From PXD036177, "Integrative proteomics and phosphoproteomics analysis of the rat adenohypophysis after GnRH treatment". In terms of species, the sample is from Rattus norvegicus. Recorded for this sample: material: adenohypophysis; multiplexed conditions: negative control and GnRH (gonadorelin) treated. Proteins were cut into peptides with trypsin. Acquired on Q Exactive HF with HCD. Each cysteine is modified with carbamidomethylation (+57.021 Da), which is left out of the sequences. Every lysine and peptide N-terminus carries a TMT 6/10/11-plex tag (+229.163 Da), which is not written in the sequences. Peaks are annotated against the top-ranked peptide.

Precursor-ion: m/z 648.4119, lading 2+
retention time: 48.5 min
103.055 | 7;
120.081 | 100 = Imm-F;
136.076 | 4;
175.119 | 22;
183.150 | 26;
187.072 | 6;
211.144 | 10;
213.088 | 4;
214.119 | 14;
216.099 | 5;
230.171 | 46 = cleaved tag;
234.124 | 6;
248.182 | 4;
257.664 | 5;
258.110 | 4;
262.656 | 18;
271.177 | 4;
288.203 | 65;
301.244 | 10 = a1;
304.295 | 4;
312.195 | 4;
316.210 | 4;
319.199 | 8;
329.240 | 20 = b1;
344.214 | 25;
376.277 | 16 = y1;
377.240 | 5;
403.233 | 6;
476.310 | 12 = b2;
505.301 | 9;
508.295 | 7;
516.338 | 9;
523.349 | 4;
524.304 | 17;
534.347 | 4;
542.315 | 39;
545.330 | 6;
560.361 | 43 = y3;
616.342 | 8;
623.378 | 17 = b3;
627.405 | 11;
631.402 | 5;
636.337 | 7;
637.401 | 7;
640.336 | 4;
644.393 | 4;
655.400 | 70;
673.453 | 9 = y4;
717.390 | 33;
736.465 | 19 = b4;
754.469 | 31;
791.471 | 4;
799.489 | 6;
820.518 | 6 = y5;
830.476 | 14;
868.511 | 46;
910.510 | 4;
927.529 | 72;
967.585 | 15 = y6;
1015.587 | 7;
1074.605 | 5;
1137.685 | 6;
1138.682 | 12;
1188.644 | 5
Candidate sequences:
1. VFFLPSK (prob. 99%)
Modified residues: only the fixed ones
Chemical formula: C59[13C]8H104N10[15N]2O13
Monoisotopic mass: 1294.8055 Da
Explained intensity: 31%
Bonds covered: 5 of 6
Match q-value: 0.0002
From protein: Plexin-B2 (Plxnb2, A6K7K6)
Position in protein: 1287-1293
Observed mass: 1294.809 Da
Residues the ladder does not order: P5-S6
Looks chimeric with: NPTIVNFPITNVDLR, 3+, precursor 648.04. Ions: 175.119 (y1), 288.203 (y2), 403.233 (y3), 542.315 (b3), 616.342 (y5), 655.400 (b4), 717.390 (y6), 754.469 (b5), 830.476 (y7), 868.511 (b6), 927.529 (y8), 1015.587 (b7), 1074.605 (y9), 1188.644 (y10)